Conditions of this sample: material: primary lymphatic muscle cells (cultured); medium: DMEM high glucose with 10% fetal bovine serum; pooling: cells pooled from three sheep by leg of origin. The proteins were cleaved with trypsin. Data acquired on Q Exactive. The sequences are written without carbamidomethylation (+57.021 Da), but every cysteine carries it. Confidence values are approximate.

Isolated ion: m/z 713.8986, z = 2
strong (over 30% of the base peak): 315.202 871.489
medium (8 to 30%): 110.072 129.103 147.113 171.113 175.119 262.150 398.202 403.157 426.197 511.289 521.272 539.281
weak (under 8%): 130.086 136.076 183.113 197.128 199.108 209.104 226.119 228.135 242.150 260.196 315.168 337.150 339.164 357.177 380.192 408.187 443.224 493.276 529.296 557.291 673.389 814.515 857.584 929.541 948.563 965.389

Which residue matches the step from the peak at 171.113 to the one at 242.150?
That is a gap of 71.037, so it matches alanine (A) (residue mass 71.037).

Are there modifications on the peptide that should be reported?
Nope.

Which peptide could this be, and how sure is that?
#1 LGASNLPTGTSLPAK - 0.99

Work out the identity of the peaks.
- y1, 147.113
- y3, 315.202
- y7, 673.389
- y9, 871.489
- b2, 171.113
- b3, 242.150
- b5, 443.224
- y1-H2O, 129.103
- y1-NH3, 130.086
- b5-NH3, 426.197
- b6-NH3, 539.281
- int PT, 199.108
- int NL, 228.135
- int SNL, 315.168
- int PTGT, 357.177
- int PTGTSL, 557.291

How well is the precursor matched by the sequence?
The error is -0.1 ppm, given a calculated m/z of 713.8986.